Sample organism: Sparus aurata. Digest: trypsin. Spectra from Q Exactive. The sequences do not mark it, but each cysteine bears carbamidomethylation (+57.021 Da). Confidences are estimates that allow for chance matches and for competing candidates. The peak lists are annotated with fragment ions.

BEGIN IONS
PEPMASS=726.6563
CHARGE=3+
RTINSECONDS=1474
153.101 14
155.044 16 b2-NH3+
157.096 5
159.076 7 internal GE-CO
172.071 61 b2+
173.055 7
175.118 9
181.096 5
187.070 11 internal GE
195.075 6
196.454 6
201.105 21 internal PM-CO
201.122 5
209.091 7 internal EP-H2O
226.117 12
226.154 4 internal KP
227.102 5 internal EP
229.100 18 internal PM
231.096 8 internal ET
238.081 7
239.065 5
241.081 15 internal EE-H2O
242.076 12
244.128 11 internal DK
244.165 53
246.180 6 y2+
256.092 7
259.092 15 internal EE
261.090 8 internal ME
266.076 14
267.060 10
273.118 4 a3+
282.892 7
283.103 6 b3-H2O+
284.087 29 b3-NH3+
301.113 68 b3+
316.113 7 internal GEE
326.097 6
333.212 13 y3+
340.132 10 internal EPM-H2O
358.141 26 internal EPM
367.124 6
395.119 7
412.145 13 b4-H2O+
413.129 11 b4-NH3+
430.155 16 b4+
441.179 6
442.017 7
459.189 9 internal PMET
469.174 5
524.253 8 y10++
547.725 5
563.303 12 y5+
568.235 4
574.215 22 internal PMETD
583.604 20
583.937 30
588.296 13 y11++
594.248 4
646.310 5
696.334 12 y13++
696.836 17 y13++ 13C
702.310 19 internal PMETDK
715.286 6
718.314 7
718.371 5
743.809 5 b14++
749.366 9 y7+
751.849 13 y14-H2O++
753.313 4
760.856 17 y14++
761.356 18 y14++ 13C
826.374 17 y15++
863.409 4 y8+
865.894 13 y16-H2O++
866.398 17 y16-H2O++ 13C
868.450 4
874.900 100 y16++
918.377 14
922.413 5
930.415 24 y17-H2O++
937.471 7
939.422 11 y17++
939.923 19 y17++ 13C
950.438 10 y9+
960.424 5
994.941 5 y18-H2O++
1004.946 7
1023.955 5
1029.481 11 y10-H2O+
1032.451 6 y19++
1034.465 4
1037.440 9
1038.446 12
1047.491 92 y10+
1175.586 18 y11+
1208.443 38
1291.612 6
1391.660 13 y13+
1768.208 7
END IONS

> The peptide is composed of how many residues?
20 residues in total.

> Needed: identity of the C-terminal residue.
Lysine (K)

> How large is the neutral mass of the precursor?
2176.947 Da, the result of (m/z minus 1.00728) times 3.

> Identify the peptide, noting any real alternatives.
NGEEPMETDKPSNGETESVK
Estimated confidence: 0.99
Lower-ranked matches: none found

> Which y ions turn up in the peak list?
y2, y3, y5, y7, y8, y9, y10, y11, y13, y14, y15, y16, y17 and y19.

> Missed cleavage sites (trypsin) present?
No missed cleavages.

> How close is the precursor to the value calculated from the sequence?
Taking 726.6550 as the calculated m/z, the error equals +1.9 ppm.

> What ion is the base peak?
What appears at m/z 874.900 is y16++, namely the last 16 residues (PMETDKPSNGETESVK), charge 2+.